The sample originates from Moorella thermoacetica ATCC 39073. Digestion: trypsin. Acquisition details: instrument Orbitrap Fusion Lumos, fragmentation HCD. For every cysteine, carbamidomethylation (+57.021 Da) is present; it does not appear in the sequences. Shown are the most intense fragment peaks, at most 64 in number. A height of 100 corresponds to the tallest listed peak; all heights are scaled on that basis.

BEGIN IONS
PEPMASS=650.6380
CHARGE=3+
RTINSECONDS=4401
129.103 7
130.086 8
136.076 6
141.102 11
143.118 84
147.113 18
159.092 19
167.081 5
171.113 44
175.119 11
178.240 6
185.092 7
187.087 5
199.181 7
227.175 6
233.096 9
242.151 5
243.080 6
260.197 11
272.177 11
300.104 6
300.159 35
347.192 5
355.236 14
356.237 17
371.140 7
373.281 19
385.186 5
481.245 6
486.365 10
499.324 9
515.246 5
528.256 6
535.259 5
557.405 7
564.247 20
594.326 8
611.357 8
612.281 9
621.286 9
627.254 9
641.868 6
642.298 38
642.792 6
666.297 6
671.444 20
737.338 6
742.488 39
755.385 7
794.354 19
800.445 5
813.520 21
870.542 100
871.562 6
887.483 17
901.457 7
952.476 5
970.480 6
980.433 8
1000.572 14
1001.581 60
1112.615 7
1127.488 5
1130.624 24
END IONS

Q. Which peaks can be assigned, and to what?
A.
* 147.113 = y1 +K
* 347.192 = y3 +AE
* 535.259 = y5 +GM
* 666.297 = y6 +M
* 737.338 = y7 +A
* 794.354 = y8 +G
* 980.433 = y9 +W
* 642.298 = b7
* 755.385 = b8 +L
* 970.480 = b10 +SQ
* 129.103 = y1-18
* 130.086 = y1-17
* 952.476 = b10-18
* 136.076 = immonium Y
* 159.092 = immonium W

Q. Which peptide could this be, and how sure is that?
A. GYGHGLGLSQWGAMGMAEK
Estimated confidence: 99%

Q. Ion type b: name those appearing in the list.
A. b7, b8 and b10.

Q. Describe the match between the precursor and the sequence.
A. The calculated value is m/z 650.6381, and the resulting error is -0.1 ppm.

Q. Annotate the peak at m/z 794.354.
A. m/z 794.354 is due to y8, that is, the last 8 residues (GAMGMAEK), charge 1+.